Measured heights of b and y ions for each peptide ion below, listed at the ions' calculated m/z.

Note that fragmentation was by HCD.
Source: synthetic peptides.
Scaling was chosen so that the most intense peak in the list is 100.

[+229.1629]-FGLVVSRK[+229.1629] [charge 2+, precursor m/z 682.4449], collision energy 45
376.276 82 y1
377.239 37 b1
434.260 59 b2
494.811 4 b7++
532.377 7 y2
547.344 100 b3
619.409 12 y3
646.413 78 b4
718.477 12 y4
745.481 34 b5
817.546 10 y5
832.513 19 b6
930.630 5 y6
987.651 24 y7

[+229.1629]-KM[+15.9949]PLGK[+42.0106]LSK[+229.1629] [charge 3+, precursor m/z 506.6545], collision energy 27
253.154 9 b2++
288.700 2 y3++
301.680 6 b3++
358.222 12 b4++
373.752 6 y4++
376.276 25 y1
386.733 8 b5++
402.263 4 y5++
463.308 100 y2
471.786 72 b6++
505.301 86 b2
507.331 59 y7++
528.328 33 b7++
571.844 5 b8++
576.392 61 y3
715.437 10 b4
746.497 11 y4
772.459 6 b5
803.519 67 y5
916.603 2 y6
942.564 3 b6
1013.656 2 y7

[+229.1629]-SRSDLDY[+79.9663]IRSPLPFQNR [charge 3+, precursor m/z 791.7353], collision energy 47
175.119 100 y1
237.155 13 b2++
280.671 4 b3++
289.162 11 y2
317.202 21 b1
331.174 5 y5++
338.185 71 b4++
394.727 5 b5++
417.220 12 y3
452.240 86 b6++
473.303 17 b2
560.335 13 b3
564.289 17 y4
573.755 21 b7++
661.342 86 y5
675.362 32 b4
735.866 5 y11++
774.426 7 y6
788.446 6 b5
871.478 43 y7
903.473 30 b6
958.510 31 y8

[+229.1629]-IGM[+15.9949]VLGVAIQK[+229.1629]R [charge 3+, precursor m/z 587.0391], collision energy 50
175.119 98 y1
266.692 3 y2++
330.721 4 y3++
343.254 58 b1
387.263 9 y4++
400.276 100 b2
422.782 8 y5++
500.827 12 y7++
532.377 11 y2
547.311 40 b3
557.369 16 y8++
606.903 8 y9++
646.380 15 b4
660.435 13 y3
759.464 7 b5
773.519 13 y4
816.485 9 b6
844.557 42 y5
915.553 3 b7
943.625 11 y6
1000.646 51 y7
1113.731 31 y8
1212.799 5 y9

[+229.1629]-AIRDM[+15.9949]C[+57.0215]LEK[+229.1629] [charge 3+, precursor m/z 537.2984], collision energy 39
253.163 1 y2++
285.700 12 b3++
301.207 11 b1
309.705 2 y3++
343.213 53 b4++
376.276 69 y1
389.720 3 y4++
414.291 17 b2
416.731 8 b5++
496.746 2 b6++
505.318 100 y2
570.393 2 b3
617.810 4 b8++
618.402 47 y3
655.344 2 y8++
685.419 8 b4
778.433 15 y4
925.468 2 y5

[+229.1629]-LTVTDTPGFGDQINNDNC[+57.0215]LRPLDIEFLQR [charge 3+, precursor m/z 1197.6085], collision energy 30
175.119 20 y1
303.178 4 y2
343.254 38 b1
444.302 24 b2
543.370 23 b3
563.330 24 y4
644.418 12 b4
692.373 3 y5
759.445 100 b5
780.422 3 y12++
805.457 83 y6
837.443 91 y13++
860.493 37 b6
894.957 4 y14++
920.484 7 y7
1009.000 5 y16++
1014.567 8 b8
1129.571 59 y18++
1161.635 13 b9
1215.595 8 y20++
1218.657 5 b10
1231.103 11 b20++
1317.640 5 y22++
1333.684 32 b11
1366.167 23 y23++
1416.690 52 y24++
1474.204 5 y25++
1524.728 7 y26++
1624.786 11 y28++
1708.853 6 b28++
1917.939 8 b16

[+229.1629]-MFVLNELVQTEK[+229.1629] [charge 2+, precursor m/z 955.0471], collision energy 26
361.211 63 b1
376.276 78 y1
505.318 35 y2
508.279 59 b2
606.366 60 y3
607.348 100 b3
720.432 81 b4
734.425 82 y4
833.493 62 y5
834.474 44 b5
963.517 53 b6
1075.620 30 y7
1076.601 57 b7
1175.670 60 b8
1189.663 60 y8
1302.747 64 y9
1303.728 48 b9
1401.815 25 y10
1533.818 20 b11
1548.883 31 y11

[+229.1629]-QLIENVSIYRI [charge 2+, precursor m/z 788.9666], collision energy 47
288.203 9 y2
358.229 100 b1
451.266 11 y3
471.313 67 b2
497.272 3 y8++
564.350 4 y4
584.397 40 b3
651.382 3 y5
713.440 39 b4
827.482 38 b5
864.494 7 y7
926.551 9 b6
993.536 9 y8
1013.583 5 b7
1106.620 10 y9
1219.704 3 y10